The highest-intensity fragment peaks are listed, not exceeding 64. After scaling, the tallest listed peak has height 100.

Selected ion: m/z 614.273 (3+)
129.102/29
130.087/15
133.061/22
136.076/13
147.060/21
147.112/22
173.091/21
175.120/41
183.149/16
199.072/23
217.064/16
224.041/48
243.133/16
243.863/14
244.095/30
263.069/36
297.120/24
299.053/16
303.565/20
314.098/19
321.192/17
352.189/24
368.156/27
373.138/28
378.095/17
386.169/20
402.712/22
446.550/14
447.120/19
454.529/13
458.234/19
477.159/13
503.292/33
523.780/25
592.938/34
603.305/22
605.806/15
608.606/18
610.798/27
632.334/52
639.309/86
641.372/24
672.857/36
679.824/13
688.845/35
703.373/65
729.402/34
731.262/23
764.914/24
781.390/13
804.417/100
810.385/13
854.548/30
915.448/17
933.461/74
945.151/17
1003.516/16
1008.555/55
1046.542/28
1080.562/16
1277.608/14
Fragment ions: 804.417 -> y7, 639.309 -> y11²⁺, 933.461 -> y8, 703.373 -> y6, 632.334 -> y5, 175.120 -> y1, 263.069 -> b2, 688.845 -> y12²⁺, 592.938 -> p-CH4SO³⁺, 503.292 -> y4, 1046.542 -> y9, 610.798 -> y10²⁺, 523.780 -> y9²⁺, 352.189 -> y6²⁺, 731.262 -> b7-CH4SO, 199.072 -> b2-CH4SO, 402.712 -> y7²⁺, 173.091 -> int(TA), 447.120 -> b4-H2O, 314.098 -> b3-CH4SO, 915.448 -> y8-H2O, 378.095 -> b3, 243.133 -> int(LE), 1277.608 -> y11
Best hit: M(ox)DDSVGC(pam)LETAEEAKR
Est. probability: 99%
Chemical formula: C72H121N21O31S2
Monoisotopic mass: 1839.7979 Da
Matched intensity: 51%
Backbone bonds with an ion: 12 of 15
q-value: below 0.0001
Order not fixed by the main ion series: M1-D2, E13-K15

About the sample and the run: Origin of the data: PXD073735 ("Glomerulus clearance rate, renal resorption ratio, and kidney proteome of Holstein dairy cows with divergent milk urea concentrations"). This sample is of Bos taurus origin. Sample conditions: strain: German Holstein; material: kidney cortex and medulla; medium: total mixed ration, 15% crude protein. Digestion: trypsin. Note that the instrument was Q Exactive HF.